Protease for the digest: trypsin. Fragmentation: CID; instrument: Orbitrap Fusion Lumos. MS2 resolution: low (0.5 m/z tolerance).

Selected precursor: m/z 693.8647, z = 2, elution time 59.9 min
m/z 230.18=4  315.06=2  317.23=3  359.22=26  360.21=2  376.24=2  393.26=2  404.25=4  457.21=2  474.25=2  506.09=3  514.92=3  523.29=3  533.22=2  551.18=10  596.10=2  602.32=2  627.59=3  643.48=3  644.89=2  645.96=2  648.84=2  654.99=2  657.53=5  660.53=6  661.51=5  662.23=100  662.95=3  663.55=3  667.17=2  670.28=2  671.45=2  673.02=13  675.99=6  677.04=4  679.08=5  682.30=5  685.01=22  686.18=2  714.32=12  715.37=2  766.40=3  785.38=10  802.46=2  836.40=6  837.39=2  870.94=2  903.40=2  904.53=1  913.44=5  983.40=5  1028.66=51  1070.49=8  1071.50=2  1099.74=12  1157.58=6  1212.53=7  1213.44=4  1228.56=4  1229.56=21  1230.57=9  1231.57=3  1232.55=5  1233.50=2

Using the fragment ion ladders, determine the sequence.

Taking the precursor at m/z 693.8647 with its charge of 2+, we get a neutral mass of 1385.715 Da.

y series | from C-terminus | start H2O + H+ (19.018):
y? 359.22: +340.20 = a gap, not read here
y? 474.25: +115.03 = D
y? 836.40: +362.15 = a gap, not read here
y? 983.40: +147.00 = F
y? 1070.49: +87.09 = S
Last y -> MH+ (whole peptide): 316.23 = S with the terminal +229.16

The b-ion series, read from the N-terminus, with a start of 1.007 (one proton):
b1 317.23: +316.22 = S with the terminal +229.16
b2 404.25: +87.02 = S
b3 551.18: +146.93 = F
b4 714.32: +163.14 = Y
b5 785.38: +71.06 = A
b6 913.44: +128.06 = Q
b7 1028.66: +115.22 = D
b9 1212.53: +183.87 = possibly A + L/I, or P + S (order not shown)
Last b ion to whole peptide (MH+, less water): 156.18 = R

So far the sequence reads (+229.16)-SSFYAQD[183.87 Da]R, with masses in place of the unread parts.

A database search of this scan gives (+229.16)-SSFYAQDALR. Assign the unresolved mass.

- AL: calculated 184.121, observed 183.87
The whole peptide comes to 1385.714 Da, against 1385.715 measured.

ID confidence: almost certain
Labelled peaks:
1028.66  b7
359.22  y3
685.01  p-H2O²⁺
714.32  b4
785.38  b5
551.18  b3
1070.49  y9
1212.53  b9
836.40  y7
913.44  b6
983.40  y8
404.25  b2
1213.44  b9 iso1
317.23  b1
523.29  a3
457.21  y4-NH3
360.21  y3 iso1
376.24  a2
474.25  y4
837.39  y7 iso1
715.37  b4 iso1
533.22  b3-H2O